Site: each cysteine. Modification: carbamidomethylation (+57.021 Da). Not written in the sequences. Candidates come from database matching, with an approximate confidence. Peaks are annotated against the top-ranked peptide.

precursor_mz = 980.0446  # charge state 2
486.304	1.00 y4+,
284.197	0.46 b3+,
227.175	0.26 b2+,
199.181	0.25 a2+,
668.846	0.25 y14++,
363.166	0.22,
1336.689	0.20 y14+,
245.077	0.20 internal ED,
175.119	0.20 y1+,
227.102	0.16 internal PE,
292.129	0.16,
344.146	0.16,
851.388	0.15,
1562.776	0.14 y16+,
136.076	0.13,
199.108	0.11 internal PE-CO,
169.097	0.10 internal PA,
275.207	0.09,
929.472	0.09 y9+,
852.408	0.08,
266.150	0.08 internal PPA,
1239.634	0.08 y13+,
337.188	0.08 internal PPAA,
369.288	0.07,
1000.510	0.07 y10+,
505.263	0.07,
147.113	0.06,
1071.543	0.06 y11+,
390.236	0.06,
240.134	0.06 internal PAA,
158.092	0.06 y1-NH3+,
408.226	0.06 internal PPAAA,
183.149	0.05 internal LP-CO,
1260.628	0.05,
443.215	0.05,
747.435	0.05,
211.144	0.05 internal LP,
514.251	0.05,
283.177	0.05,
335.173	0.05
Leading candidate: LLGLPEPPAAAGAAEDPLTR
Match confidence: 0.90
Mods: none
Elemental formula: C87H143N23O28
Precursor error: +14.0 ppm
From protein: Flagellar associated protein (CHLRE_02g077600v5, A0A2K3E0D7)
Position in protein: 1495-1514

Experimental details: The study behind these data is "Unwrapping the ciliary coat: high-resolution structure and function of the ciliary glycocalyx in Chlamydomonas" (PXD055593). Material from Chlamydomonas reinhardtii was analysed. Conditions of this sample: strain: M32; genotype: wild type; material: isolated cilia. The peptides result from digestion with trypsin. Measured on Q Exactive HF (HCD).